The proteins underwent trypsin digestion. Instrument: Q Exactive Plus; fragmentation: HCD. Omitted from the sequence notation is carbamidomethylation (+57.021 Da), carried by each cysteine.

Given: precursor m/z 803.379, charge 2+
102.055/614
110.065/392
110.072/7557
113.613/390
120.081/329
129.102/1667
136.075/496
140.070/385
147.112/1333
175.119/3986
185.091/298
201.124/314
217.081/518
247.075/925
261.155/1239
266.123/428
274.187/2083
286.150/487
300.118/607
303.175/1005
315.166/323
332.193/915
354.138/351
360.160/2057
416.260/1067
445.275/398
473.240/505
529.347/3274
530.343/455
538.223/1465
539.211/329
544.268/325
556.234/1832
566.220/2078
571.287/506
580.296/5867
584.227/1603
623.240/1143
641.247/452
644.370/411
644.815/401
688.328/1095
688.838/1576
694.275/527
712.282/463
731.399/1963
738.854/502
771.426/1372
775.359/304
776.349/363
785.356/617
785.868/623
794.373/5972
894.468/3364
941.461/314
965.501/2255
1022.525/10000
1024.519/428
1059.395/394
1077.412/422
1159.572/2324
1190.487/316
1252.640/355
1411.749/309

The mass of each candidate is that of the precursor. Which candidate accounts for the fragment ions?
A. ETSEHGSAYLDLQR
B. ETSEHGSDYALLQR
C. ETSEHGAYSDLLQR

C, i.e. ETSEHGAYSDLLQR.

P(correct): 99%
Ion assignments: 102.055 [a(1)] | 110.072 [imm H] | 136.075 [imm Y] | 175.119 [y(1)] | 217.081 [int(SE)] | 266.123 [int(HGA)] | 286.150 [y(2)-NH3] | 300.118 [b(3)-H2O] | 303.175 [y(2)] | 354.138 [int(SEH)] | 416.260 [y(3)] | 529.347 [y(4)] | 539.211 [b(10)++] | 556.234 [a(5)] | 566.220 [b(5)-H2O] | 571.287 [y(10)-H2O++] | 580.296 [y(10)++] | 584.227 [b(5)] | 623.240 [b(6)-H2O] | 641.247 [b(6)] | 644.370 [y(5)] | 644.815 [y(11)++] | 688.328 [y(12)++] | 694.275 [b(7)-H2O] | 712.282 [b(7)] | 731.399 [y(6)] | 738.854 [y(13)++] | 794.373 [precursor-H2O++] | 894.468 [y(7)] | 965.501 [y(8)] | 1022.525 [y(9)] | 1059.395 [b(10)-H2O] | 1077.412 [b(10)] | 1159.572 [y(10)] | 1190.487 [b(11)]